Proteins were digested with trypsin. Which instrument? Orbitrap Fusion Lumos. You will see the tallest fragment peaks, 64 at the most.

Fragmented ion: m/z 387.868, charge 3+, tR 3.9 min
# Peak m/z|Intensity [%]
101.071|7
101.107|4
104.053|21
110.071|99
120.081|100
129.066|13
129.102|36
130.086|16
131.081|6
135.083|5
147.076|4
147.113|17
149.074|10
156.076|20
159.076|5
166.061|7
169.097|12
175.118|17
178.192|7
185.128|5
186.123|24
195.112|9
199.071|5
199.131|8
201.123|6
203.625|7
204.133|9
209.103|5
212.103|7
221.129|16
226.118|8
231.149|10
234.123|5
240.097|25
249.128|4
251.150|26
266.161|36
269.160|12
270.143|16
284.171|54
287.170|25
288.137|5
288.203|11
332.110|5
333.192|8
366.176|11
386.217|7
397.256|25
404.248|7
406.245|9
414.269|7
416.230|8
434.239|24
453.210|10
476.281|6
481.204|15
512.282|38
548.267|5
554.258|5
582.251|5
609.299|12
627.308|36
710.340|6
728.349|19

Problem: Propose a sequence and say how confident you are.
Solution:
- KGTFTDDLHK (confidence 99%)

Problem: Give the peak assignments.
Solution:
120.081	F immonium
110.071	H immonium
284.171	y2
512.282	y4
129.102	y1-H2O
627.308	y5
266.161	y2-H2O
251.150	int. LH
397.256	y3
287.170	b3
434.239	b4
186.123	b2
728.349	y6
147.113	y1
270.143	b3-NH3
130.086	y1-NH3
481.204	int. DDLH
609.299	y5-H2O
269.160	b3-H2O
169.097	b2-NH3
366.176	int. DLH
406.245	a4
416.230	b4-H2O
199.131	y3²⁺
131.081	int. GT-CO
710.340	y6-H2O
135.083	b3-H2O²⁺
159.076	int. GT
332.110	int. TDD
101.107	a1

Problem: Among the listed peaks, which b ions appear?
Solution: b2, b3 and b4.

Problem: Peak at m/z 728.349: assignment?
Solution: The annotation at m/z 728.349 is y6, which stands for the last 6 residues (TDDLHK), charge 1+.

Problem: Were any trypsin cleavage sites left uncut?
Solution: 1 skipped, after K1.